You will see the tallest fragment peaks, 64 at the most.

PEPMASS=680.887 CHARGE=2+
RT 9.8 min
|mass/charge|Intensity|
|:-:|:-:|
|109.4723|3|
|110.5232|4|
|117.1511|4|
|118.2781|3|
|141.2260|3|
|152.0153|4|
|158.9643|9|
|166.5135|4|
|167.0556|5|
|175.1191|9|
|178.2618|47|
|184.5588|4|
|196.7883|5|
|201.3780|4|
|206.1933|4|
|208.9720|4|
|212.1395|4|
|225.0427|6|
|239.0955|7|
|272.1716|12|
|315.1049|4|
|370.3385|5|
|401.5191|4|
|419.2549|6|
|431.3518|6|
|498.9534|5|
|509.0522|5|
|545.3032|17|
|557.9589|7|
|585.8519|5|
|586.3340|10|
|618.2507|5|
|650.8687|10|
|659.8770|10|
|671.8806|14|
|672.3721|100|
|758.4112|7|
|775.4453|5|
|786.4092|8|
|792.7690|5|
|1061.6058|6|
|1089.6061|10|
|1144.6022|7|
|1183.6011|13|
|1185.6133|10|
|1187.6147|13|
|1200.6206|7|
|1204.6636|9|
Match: (tmtpro)-NRAEVSQPR
Confidence: probable
Other possibilities: n/a
Modified residues: a TMTpro tag on the N-terminus
Molecular formula: C50[13C]7H98N18[15N]2O18
Theoretical neutral mass: 1359.7544 Da
Explained intensity: 45%
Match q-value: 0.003
Protein: Ubiquitin-like modifier-activating enzyme 1 (Uba1, Q02053)
Residues: 126-134
Protein's organism: Mus musculus
Stretches of unproven order: A3-E4, V5-Q7
Explained peaks:
672.3721 → prec-NH3++
545.3032 → b7++
671.8806 → prec-H2O++
272.1716 → y2
586.3340 → y5
1089.6061 → b7
175.1191 → y1
786.4092 → y7
758.4112 → b4-NH3
1061.6058 → a7
419.2549 → b1
775.4453 → b4

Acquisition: The origin of the sample is Mus musculus. Conditions of this sample: material: heart. The protease here was trypsin. Fragmentation: HCD; instrument: Orbitrap Fusion Lumos.